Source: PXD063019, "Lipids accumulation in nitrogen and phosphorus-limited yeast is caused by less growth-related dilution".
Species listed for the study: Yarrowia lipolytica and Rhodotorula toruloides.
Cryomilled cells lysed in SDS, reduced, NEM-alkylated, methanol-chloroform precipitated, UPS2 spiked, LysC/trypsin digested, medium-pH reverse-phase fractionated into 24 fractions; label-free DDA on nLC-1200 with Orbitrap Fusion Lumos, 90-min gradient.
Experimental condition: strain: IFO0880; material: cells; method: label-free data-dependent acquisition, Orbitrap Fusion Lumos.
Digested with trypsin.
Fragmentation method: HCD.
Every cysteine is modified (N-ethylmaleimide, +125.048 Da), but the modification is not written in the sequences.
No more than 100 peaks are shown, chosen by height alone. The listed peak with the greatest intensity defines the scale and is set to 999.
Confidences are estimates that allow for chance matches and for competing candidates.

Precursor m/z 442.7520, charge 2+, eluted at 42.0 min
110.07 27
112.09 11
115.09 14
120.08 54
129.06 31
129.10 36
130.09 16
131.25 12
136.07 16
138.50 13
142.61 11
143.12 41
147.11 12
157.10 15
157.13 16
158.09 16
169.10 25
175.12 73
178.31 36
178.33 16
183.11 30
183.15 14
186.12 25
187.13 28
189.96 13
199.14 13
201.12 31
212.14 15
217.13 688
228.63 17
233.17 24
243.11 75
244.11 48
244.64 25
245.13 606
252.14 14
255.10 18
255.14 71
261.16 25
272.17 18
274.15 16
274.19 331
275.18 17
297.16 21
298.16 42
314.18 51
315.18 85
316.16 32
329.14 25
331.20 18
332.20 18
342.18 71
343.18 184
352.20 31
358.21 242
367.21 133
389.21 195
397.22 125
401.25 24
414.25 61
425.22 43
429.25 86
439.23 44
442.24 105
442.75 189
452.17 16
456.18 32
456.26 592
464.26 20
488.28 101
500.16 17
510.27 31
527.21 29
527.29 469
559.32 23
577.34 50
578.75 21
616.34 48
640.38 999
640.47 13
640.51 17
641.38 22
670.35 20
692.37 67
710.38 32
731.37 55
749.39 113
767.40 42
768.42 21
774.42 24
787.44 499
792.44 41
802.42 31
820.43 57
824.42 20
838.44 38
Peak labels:
* 175.12 = y1 +R
* 272.17 = y2 +P
* 456.26 = y4 +PS
* 228.63 = y4^2+
* 527.29 = y5 +A
* 640.38 = y6 +L
* 787.44 = y7 +F
* 245.13 = b2 +PF
* 358.21 = b3 +L
* 429.25 = b4 +A
* 710.38 = b7 +PSP
* 158.09 = y1-17
* 255.14 = y2-17
* 342.18 = y3-17
* 439.23 = y4-17
* 510.27 = y5-17
* 692.37 = b7-18
* 217.13 = a2
* 401.25 = a4
* 442.75 = p^2+
* 169.10 = int(AP)
* 233.17 = int(FL-28)
* 261.16 = int(FL)
* 332.20 = int(FLA)
* 112.09 = immonium R-17
* 120.08 = immonium F
* 641.38 = y6 iso1
Interpretation: PFLAPSPR
Assignment confidence: 99%
Mods: none
Chemical formula: C42H65N11O10
Calculated monoisotopic mass: 883.4916 Da
Intensity explained: 62%
Order not shown by the fragments: P5-S6